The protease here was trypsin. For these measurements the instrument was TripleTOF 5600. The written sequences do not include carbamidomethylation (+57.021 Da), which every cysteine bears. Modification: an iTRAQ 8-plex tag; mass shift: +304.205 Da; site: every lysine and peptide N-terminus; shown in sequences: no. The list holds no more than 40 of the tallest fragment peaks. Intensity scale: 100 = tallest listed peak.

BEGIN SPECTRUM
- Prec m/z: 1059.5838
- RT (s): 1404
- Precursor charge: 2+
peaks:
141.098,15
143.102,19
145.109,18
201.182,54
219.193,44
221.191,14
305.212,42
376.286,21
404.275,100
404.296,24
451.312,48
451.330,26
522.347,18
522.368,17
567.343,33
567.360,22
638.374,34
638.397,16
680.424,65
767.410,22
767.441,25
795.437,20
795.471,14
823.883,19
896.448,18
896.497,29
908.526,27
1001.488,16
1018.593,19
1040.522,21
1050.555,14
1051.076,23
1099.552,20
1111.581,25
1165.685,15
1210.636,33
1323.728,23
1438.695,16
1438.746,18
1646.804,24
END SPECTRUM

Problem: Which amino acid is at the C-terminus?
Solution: Lysine (K)

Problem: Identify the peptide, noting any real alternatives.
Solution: VYAEEGSAVLDSAAK, secure, 99%

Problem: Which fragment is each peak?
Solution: 305.212 = intact tag, 376.286 = a1, 404.275 = b1, 451.312 = y1, 522.347 = y2, 567.343 = b2, 638.374 = b3, 680.424 = y4, 767.410 = b4, 795.437 = y5, 896.448 = b5, 908.526 = y6, 1040.522 = b7, 1050.555 = p-H2O++, 1051.076 = p-NH3++, 1165.685 = y9, 1210.636 = b9, 1323.728 = b10, 1438.746 = b11

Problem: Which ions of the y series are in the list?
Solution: y1, y2, y4, y5, y6 and y9.

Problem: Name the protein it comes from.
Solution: Leucine aminopeptidase (Ahy_B09g099503, A0A444XUU8), residues 226 to 240 (shared; other genes: 1).

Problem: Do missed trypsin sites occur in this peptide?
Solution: None were missed.